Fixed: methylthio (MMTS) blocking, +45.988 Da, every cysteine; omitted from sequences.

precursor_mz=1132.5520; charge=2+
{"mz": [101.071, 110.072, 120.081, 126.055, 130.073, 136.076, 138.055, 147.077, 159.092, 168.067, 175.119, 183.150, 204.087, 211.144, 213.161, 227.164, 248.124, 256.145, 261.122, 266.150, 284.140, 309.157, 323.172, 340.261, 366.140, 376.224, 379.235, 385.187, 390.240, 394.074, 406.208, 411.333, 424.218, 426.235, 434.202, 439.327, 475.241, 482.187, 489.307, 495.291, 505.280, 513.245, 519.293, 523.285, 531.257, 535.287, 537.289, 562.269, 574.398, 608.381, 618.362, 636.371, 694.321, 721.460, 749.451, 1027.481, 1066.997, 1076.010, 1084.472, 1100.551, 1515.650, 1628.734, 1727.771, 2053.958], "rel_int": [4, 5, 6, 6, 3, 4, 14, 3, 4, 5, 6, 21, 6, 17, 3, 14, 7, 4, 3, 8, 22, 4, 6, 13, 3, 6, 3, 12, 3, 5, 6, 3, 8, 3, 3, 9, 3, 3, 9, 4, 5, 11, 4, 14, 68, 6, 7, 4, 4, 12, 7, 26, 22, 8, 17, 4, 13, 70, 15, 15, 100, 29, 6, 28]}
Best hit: LPPAGTVLPNGYPCYLSGWGR (firm)
Formula: C104H154N26O27S2
Calculated mass: 2263.0918 Da
Backbone bonds with an ion: 9 of 20
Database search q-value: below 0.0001
Neutral mass: 2263.089 Da
Identified fragments: 136.076 [immonium Y], 159.092 [immonium W], 175.119 [y1], 183.150 [a2], 211.144 [b2], 213.161 [internal-VL], 261.122 [internal-YP], 266.150 [internal-PPA], 323.172 [internal-PPAG], 379.235 [b4], 424.218 [internal-PPAGT], 426.235 [internal-PAGTV], 475.241 [y4], 519.293 [b6-H2O], 523.285 [internal-PPAGTV], 562.269 [y5], 618.362 [b7-H2O], 636.371 [b7], 721.460 [a8], 749.451 [b8], 1027.481 [y19²⁺], 1066.997 [y20-H2O²⁺], 1076.010 [y20²⁺], 1084.472 [y9], 1515.650 [y13], 1628.734 [y14], 2053.958 [y19]

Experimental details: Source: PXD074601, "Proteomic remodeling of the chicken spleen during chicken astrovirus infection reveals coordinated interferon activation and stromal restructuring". The sample originates from Gallus gallus. The sample: strain: specific-pathogen-free White Leghorn; material: spleen; time: 4 days post-infection. The peptides result from digestion with trypsin. The instrument was Q Exactive.